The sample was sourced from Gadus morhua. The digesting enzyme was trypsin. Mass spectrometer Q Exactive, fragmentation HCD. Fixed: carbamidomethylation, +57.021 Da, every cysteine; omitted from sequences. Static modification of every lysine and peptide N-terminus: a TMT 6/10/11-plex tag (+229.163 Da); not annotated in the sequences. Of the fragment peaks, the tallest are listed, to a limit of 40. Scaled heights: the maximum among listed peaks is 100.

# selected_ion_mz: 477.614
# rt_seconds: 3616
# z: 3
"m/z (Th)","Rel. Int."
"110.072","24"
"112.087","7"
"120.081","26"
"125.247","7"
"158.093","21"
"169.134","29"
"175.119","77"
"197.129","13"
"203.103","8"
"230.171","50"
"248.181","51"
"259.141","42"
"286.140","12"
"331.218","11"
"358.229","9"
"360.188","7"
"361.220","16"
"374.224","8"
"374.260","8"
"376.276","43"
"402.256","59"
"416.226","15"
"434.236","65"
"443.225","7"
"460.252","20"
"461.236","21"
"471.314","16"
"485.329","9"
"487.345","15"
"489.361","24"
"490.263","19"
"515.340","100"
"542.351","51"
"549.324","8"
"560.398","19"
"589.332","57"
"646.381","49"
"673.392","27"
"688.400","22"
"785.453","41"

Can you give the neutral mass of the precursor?
(m/z − 1.00728) × 3 = 1429.820 Da.

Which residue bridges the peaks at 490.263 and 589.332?
Gap of 99.069 observed, consistent with residue mass 99.068 for valine (V).

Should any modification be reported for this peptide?
Nope.

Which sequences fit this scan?
1) TALMPVVESVR, 99%

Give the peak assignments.
112.087 -> imm. R-NH3; 158.093 -> y1-NH3; 169.134 -> internal PV-CO; 175.119 -> y1; 197.129 -> internal PV; 230.171 -> tag ion; 331.218 -> b1; 361.220 -> y3; 374.260 -> a2; 402.256 -> b2; 487.345 -> a3; 490.263 -> y4; 515.340 -> b3; 589.332 -> y5; 646.381 -> b4; 688.400 -> y6; 785.453 -> y7

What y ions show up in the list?
y1, y3, y4, y5, y6 and y7.

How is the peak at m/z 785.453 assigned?
Peak m/z 785.453 -> y7: the last 7 residues (PVVESVR), charge 1+.